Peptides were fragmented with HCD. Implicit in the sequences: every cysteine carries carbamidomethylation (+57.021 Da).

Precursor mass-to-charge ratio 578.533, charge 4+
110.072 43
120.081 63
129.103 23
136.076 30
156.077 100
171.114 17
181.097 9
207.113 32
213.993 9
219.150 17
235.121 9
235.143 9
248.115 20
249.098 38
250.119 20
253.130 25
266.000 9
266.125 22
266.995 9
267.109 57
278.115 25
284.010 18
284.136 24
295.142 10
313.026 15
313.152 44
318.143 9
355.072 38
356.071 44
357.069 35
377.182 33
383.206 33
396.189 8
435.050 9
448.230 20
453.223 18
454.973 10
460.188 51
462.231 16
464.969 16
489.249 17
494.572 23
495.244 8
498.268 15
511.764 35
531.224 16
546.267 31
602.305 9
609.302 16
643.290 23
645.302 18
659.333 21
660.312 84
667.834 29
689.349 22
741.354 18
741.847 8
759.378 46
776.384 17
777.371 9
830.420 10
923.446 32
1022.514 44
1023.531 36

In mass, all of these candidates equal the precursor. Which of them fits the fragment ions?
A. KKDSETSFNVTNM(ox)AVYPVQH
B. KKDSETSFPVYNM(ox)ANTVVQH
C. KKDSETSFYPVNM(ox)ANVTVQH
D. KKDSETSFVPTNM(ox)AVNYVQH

Choice D, KKDSETSFVPTNM(ox)AVNYVQH. Matches (b and y ions) = 8 for A, 8 for B, 8 for C and 18 for D.

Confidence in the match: very strong
Identified fragments:
y1	156.077
y2	284.136
y3	383.206
y4	546.267
y5	660.312
y6	759.378
y7	830.420
y11++	645.302
b2++	129.103
b6	689.349
b7	776.384
b8	923.446
b8++	462.231
b9	1022.514
b9++	511.764
b12++	667.834
b13++	741.354
b13+++	494.572
y2-H2O	266.125
y2-NH3	267.109
y5-NH3	643.290
b8-H2O++	453.223
b11-NH3++	602.305
internal AV	171.114
internal NY-CO	250.119
internal NY	278.115
internal PTN-H2O	295.142
internal PTN	313.152
internal VNY	377.182
internal PTNM(ox)	460.188
internal PTNM(ox)A	531.224
Imm-H	110.072
Imm-F	120.081
Imm-Y	136.076